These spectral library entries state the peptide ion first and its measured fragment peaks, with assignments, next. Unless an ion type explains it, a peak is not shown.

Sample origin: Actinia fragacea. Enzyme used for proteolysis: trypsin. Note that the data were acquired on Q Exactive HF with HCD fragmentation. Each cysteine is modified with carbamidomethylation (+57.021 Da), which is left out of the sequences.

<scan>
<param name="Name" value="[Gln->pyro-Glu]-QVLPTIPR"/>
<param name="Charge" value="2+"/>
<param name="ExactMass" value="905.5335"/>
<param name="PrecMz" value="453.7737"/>
<mass>175.118 183.112 255.144 272.171 292.180 385.255 486.301 583.353</mass>
<rel_int>141 105 84 422 730 163 532 999</rel_int>
<assignment>"y1+" "a2+" "y2-NH3+" "y2+" "y5++" "y3+" "y4+" "y5+"</assignment>
</scan>
Chance of being right: 99%

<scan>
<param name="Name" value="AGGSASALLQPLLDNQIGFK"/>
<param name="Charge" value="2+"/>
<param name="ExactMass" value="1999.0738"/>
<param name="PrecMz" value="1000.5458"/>
<mass>147.113 242.150 255.109 272.161 273.120 326.146 343.198 344.157 351.203 413.178 431.189 439.257 464.287 474.232 484.215 502.226 587.315 592.346 597.299 615.310 681.357 706.388 710.383 728.393 821.415 838.441 856.452 934.498 1047.582 1127.612 1144.635 1254.682 1255.669 1272.694 1385.778 1498.862 1499.864 1569.898 1570.902</mass>
<rel_int>50 38 67 63 61 97 50 66 135 115 72 41 74 36 165 155 68 43 204 186 94 168 92 104 120 40 60 87 39 75 999 74 278 139 202 89 90 35 42</rel_int>
<assignment>"y1+" "int. LQ" "b4-H2O+" "int. SAL" "b4+" "b5-H2O+" "int. ASAL" "b5+" "y3+" "b6-H2O+" "b6+" "int. PLLD" "y4+" "a7+" "b7-H2O+" "b7+" "a8+" "y5+" "b8-H2O+" "b8+" "int. PLLDNQ" "y6+" "b9-H2O+" "b9+" "y7+" "b10-H2O+" "b10+" "y8+" "y9+" "y10-NH3+" "y10+" "y11-H2O+" "y11-NH3+" "y11+" "y12+" "y13+" "y13+ M+1" "y14+" "y14+ M+1"</assignment>
</scan>
Chance of being right: 99%

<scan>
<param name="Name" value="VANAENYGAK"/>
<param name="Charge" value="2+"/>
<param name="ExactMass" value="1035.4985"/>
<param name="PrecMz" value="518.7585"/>
<mass>102.055 129.103 130.087 136.076 143.118 147.113 158.093 171.113 186.088 201.087 218.151 244.093 257.125 275.171 278.114 285.156 315.130 335.135 356.193 406.172 429.173 438.235 535.251 552.278 663.313 681.320 752.357 762.340 848.389 849.375 866.400 920.411 937.436</mass>
<rel_int>37 215 102 40 999 155 144 701 250 28 67 29 37 253 49 177 78 31 33 31 46 256 62 337 81 433 513 117 27 200 890 198 564</rel_int>
<assignment>"Imm-E" "y1-H2O+" "y1-NH3+" "Imm-Y" "a2+" "y1+" "int. AN-CO" "b2+" "int. AN" "int. AE" "y2+" "int. EN" "int. ANA" "y3+" "int. NY" "b3+" "int. NAE" "int. NYG" "b4+" "int. NYGA" "int. NAEN" "y4+" "y5-NH3+" "y5+" "y6-H2O+" "y6+" "y7+" "b7+" "y8-H2O+" "y8-NH3+" "y8+" "y9-NH3+" "y9+"</assignment>
</scan>
Chance of being right: 99%

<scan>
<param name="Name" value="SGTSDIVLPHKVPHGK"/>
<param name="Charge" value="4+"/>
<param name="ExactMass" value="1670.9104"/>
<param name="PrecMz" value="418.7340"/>
<mass>110.071 117.066 129.102 130.086 145.060 147.112 161.091 185.164 189.086 201.122 204.133 207.124 213.159 229.117 235.118 246.107 300.509 316.148 341.193 363.212 401.736 430.154 438.244 448.166 450.262 462.281 506.805 507.307 537.309 543.240 556.342 665.406 802.462 899.517</mass>
<rel_int>424 185 371 141 204 260 157 200 95 246 443 90 127 106 428 111 132 94 119 106 596 263 431 127 999 146 110 132 152 175 104 327 130 246</rel_int>
<assignment>"Imm-H" "a2+" "y1-H2O+" "y1-NH3+" "b2+" "y1+" "int. TS-CO" "int. IV-CO" "int. TS" "int. DI-CO" "y2+" "int. PH-CO" "int. IV" "int. DI" "int. PH" "b3+" "y8+++" "int. SDI" "y3+" "int. PHK" "y7++" "b5-H2O+" "y4+" "b5+" "y8++" "int. PHKV" "y9++" "y9++ M+1" "y5+" "b6-H2O+" "y10++" "y6+" "y7+" "y8+"</assignment>
</scan>
Chance of being right: 99%

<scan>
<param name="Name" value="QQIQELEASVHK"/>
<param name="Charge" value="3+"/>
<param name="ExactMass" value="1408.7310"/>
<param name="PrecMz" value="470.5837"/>
<mass>101.071 102.055 110.071 129.102 130.086 147.112 215.138 225.122 237.134 239.113 240.097 242.149 243.133 257.123 258.107 266.160 284.170 326.672 352.196 353.180 370.206 371.189 383.238 395.202 480.254 498.265 511.764 512.259 541.306 609.295 610.284 627.307 652.338 670.349 722.380 783.431 912.474</mass>
<rel_int>267 923 825 468 217 477 175 126 132 218 631 322 150 257 335 399 892 248 326 345 307 173 178 213 404 148 222 205 999 827 329 335 381 923 137 276 179</rel_int>
<assignment>"a1+" "Imm-E" "Imm-H" "y1-H2O+" "y1-NH3+" "y1+" "int. EL-CO" "int. EL-H2O" "int. VH" "b2-H2O+" "b2-NH3+" "int. QI" "int. EL" "b2+" "int. QE" "y2-H2O+" "y2+" "y6-H2O++" "b3-H2O+" "b3-NH3+" "b3+" "int. IQE" "y3+" "int. ASVH" "b4-H2O+" "b4+" "y9-H2O++" "y9-NH3++" "y5+" "b5-H2O+" "b5-NH3+" "b5+" "y6-H2O+" "y6+" "b6-H2O+" "y7+" "y8+"</assignment>
</scan>
Chance of being right: 99%

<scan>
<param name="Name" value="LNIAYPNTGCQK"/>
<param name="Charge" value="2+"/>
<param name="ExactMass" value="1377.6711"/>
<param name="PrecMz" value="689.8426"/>
<mass>129.102 136.076 147.113 185.129 200.139 211.108 212.102 228.134 235.108 299.171 313.151 341.218 348.192 395.229 402.687 412.255 435.202 462.235 484.220 492.223 530.201 593.270 658.262 707.312 786.355 787.341 804.365 949.413 950.403 967.428 1038.464 1151.548</mass>
<rel_int>79 130 82 47 126 99 34 931 41 139 32 271 43 45 51 104 42 66 37 101 31 111 35 79 56 87 999 61 32 360 274 85</rel_int>
<assignment>"y1-H2O+" "Imm-Y" "y1+" "int. IA" "a2+" "b2-NH3+" "int. PN" "b2+" "int. AY" "int. NIA" "int. PNT" "b3+" "int. IAY" "b4-NH3+" "y7++" "b4+" "y3+" "int. NIAY" "y8++" "y4+" "int. PNTGC" "y5+" "int. PNTGCQ" "y6+" "y7-H2O+" "y7-NH3+" "y7+" "y8-H2O+" "y8-NH3+" "y8+" "y9+" "y10+"</assignment>
</scan>
Chance of being right: 99%